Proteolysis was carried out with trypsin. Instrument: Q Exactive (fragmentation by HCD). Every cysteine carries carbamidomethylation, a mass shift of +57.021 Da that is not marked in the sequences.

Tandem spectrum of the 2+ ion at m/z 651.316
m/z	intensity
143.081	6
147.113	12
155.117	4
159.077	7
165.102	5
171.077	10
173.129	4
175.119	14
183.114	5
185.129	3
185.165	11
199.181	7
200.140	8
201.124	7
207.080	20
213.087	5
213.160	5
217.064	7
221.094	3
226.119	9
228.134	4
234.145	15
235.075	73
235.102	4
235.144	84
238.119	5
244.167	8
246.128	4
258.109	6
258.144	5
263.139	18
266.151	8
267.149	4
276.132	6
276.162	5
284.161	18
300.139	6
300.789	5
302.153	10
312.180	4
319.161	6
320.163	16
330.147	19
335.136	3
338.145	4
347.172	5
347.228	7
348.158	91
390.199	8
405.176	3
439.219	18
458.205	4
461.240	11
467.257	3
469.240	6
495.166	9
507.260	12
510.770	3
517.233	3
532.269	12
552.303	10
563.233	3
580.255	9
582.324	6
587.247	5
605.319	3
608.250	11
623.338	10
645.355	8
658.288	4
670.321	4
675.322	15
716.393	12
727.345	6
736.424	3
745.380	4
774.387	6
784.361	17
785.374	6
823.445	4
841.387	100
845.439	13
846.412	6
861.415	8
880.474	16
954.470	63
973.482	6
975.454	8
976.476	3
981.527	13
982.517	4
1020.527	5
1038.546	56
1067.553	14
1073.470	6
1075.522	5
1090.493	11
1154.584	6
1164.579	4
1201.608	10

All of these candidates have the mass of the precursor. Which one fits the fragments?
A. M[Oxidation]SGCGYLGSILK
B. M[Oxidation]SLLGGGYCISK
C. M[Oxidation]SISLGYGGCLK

B
Matches (b and y ions) = 4 for A, 14 for B and 6 for C.

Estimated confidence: 99%
Peak annotations: 147.113: y1 +K, 234.145: y2 +S, 347.228: y3 +I, 507.260: y4 +C, 670.321: y5 +Y, 727.345: y6 +G, 784.361: y7 +G, 841.387: y8 +G, 954.470: y9 +L, 1067.553: y10 +L, 1154.584: y11 +S, 235.075: b2 +M[Oxidation]S, 348.158: b3 +L, 461.240: b4 +L, 171.077: b2-CH4SO, 217.064: b2-H2O, 284.161: b3-CH4SO, 330.147: b3-H2O, 207.080: a2, 320.163: a3, 173.129: internal-SL-CO, 183.114: internal-SL-H2O, 201.124: internal-SL, 221.094: internal-GY, 228.134: internal-LGG, 335.136: internal-GGGY